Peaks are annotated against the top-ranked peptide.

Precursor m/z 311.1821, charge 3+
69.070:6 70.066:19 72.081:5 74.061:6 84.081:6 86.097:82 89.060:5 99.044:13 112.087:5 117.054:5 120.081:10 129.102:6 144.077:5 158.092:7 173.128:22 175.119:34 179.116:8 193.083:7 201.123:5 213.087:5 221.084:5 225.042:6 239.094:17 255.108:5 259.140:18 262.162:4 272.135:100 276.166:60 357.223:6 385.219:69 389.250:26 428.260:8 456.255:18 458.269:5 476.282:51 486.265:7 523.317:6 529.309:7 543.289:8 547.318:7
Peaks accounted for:
  74.061 T immonium
  86.097 L/I immonium
  112.087 R-NH3 immonium
  158.092 y1-NH3
  173.128 int(SI-CO)
  175.119 y1
  201.123 int(SI)
  255.108 b2-NH3
  259.140 y2-NH3
  272.135 b2
  276.166 y2
  357.223 a3
  385.219 b3
  389.250 y3
  428.260 a4
  456.255 b4
  458.269 y4-H2O
  476.282 y4
  529.309 y5-H2O
  543.289 b5
  547.318 y5
Match: RN[Deamidated]LASITR
Posterior probability: 90%
Modifications: deamidation on N2
Chemical formula: C38H70N14O13
Calculated monoisotopic mass: 930.5247 Da
Precursor mass error: -0.2 ppm
Share of listed intensity explained: 79%
Protein: Scinderin (Scin, Q60604)
Species: Mus musculus
Order not shown by the fragments: R1-N2

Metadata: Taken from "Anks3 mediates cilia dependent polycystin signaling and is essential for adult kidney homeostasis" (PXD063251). Sample origin: Mus musculus. For digestion, trypsin was used. Tandem mass spectra were obtained on Q Exactive Plus.